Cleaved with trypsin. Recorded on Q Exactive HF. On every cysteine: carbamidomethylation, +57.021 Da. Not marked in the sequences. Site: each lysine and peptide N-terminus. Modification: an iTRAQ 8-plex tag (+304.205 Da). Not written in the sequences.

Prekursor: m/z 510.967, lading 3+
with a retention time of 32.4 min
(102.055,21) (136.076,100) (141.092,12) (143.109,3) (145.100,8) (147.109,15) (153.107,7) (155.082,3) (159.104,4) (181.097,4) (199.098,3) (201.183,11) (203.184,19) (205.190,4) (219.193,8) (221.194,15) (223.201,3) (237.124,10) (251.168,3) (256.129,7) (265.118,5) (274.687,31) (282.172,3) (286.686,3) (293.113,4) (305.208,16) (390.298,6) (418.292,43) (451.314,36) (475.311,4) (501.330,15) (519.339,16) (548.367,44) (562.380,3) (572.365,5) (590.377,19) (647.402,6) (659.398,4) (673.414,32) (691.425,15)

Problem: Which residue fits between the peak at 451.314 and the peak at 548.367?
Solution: The two peaks differ by 97.053; this matches proline (P), residue mass 97.053.

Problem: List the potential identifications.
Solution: ITATYEPK
Confidence in the match: high
Other candidates: none in contention

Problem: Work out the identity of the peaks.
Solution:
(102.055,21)[immonium E] (136.076,100)[immonium Y] (141.092,12)[none] (143.109,3)[none] (145.100,8)[none] (147.109,15)[none] (153.107,7)[none] (155.082,3)[none] (159.104,4)[none] (181.097,4)[none] (199.098,3)[none] (201.183,11)[none] (203.184,19)[none] (205.190,4)[none] (219.193,8)[none] (221.194,15)[none] (223.201,3)[none] (237.124,10)[internal-TY-CO] (251.168,3)[none] (256.129,7)[none] (265.118,5)[internal-TY] (274.687,31)[y2++] (282.172,3)[none] (286.686,3)[none] (293.113,4)[internal-YE] (305.208,16)[tag ion] (390.298,6)[a1] (418.292,43)[b1] (451.314,36)[y1] (475.311,4)[none] (501.330,15)[b2-H2O] (519.339,16)[b2] (548.367,44)[y2] (562.380,3)[a3] (572.365,5)[b3-H2O] (590.377,19)[b3] (647.402,6)[none] (659.398,4)[y3-H2O] (673.414,32)[b4-H2O] (691.425,15)[b4]

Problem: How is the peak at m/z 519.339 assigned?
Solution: The ion b2 accounts for m/z 519.339: the first 2 residues (IT), charge 1+.

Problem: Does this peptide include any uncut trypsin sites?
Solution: No missed sites.

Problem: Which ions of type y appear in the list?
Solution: y1 and y2.

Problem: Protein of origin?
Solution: Laminin G domain-containing protein (A0A452DRB5), residues 415 to 422; number of other genes with the same peptide: 1.